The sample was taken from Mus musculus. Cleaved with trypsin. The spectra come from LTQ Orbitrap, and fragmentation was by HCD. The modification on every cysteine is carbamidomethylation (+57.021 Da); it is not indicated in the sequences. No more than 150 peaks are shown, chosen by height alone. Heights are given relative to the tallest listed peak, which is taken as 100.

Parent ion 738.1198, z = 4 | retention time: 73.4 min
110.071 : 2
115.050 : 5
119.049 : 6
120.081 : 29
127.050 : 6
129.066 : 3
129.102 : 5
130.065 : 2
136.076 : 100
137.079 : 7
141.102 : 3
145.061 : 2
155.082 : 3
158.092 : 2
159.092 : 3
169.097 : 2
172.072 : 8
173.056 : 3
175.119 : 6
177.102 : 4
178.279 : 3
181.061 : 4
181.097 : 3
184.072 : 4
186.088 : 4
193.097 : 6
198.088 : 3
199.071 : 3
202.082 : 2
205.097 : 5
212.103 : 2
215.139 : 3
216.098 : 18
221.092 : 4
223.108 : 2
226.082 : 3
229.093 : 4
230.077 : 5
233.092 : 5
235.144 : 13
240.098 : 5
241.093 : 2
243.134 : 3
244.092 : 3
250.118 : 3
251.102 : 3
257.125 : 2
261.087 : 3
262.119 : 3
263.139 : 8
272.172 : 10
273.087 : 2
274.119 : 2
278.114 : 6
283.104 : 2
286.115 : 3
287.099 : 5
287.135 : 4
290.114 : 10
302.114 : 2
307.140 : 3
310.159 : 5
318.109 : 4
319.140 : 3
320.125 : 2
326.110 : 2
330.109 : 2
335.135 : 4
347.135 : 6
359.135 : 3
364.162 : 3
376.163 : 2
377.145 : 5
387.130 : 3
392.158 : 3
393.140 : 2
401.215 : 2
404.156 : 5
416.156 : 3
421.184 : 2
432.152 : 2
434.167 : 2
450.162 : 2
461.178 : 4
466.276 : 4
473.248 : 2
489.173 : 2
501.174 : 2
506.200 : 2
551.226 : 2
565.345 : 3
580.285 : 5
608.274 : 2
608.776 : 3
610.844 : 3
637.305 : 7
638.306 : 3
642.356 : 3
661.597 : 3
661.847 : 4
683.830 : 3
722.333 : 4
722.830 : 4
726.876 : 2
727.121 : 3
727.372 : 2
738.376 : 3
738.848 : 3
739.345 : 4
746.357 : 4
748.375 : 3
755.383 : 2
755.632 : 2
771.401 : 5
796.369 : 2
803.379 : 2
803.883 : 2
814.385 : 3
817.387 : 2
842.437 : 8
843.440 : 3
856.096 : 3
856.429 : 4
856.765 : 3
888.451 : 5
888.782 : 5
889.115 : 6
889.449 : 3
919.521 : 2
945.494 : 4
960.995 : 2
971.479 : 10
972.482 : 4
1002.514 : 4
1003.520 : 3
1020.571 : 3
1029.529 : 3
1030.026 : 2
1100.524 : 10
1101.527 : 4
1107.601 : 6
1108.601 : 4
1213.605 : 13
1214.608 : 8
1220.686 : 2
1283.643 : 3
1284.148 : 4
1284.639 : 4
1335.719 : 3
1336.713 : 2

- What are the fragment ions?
  110.071	Imm-H
120.081	Imm-F
136.076	Imm-Y
137.079	Imm-Y 13C
158.092	y1-NH3
175.119	y1
198.088	b2-H2O
199.071	b2-NH3
216.098	b2
287.135	b3
466.276	y3
565.345	y4
610.844	y8^2
856.096	y20^3
856.429	y20^3 13C
856.765	y20^3 13C2
888.451	y21^3
888.782	y21^3 13C
889.115	y21^3 13C2
889.449	y21^3 13C3
919.521	y5
960.995	y15^2
1020.571	y6
1029.529	y16^2
1030.026	y16^2 13C
1107.601	y7
1108.601	y7 13C
1220.686	y8
1283.643	y20^2
1284.148	y20^2 13C
1284.639	y20^2 13C2
1335.719	y9
1336.713	y9 13C

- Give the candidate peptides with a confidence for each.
  SQAPPTFYHGASQELDLSTK[Biotin]VYKR [0.90]

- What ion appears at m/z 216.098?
  m/z 216.098 is b2: the first 2 residues (SQ), charge 1+.

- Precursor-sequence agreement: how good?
  The mass error is +0.3 ppm, as the calculated m/z is 738.1195.